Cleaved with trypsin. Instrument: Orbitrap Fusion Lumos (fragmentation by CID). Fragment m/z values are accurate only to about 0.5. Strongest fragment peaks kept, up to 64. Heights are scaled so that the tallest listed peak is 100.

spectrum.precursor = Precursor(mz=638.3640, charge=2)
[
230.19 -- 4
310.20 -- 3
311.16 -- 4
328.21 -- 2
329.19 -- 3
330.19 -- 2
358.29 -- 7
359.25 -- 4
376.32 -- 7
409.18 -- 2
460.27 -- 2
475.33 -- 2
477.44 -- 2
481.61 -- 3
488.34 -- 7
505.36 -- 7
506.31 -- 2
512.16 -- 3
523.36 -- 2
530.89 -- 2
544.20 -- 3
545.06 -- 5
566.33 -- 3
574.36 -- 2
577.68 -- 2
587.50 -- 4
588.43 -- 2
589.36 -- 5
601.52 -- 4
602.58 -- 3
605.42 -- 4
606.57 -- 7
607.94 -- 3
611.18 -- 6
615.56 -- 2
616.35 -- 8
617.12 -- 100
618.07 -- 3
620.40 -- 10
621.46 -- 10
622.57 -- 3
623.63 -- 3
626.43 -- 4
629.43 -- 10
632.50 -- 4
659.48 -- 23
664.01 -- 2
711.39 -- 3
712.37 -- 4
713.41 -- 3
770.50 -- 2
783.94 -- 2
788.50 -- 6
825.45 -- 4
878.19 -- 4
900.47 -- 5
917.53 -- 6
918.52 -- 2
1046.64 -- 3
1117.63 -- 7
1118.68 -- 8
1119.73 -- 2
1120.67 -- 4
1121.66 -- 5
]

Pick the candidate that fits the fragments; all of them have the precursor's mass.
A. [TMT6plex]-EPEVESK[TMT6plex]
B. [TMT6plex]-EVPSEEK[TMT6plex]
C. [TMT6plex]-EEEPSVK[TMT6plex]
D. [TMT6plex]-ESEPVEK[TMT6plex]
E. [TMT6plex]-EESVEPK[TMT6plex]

Chosen: C ([TMT6plex]-EEEPSVK[TMT6plex]).

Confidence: 99%
Labelled peaks:
376.32: y1
475.33: y2
659.48: y4
788.50: y5
917.53: y6
488.34: b2
617.12: b3
358.29: y1-H2O
770.50: y5-H2O
460.27: a2
589.36: a3
629.43: precursor-H2O 2+
618.07: b3 13C
918.52: y6 13C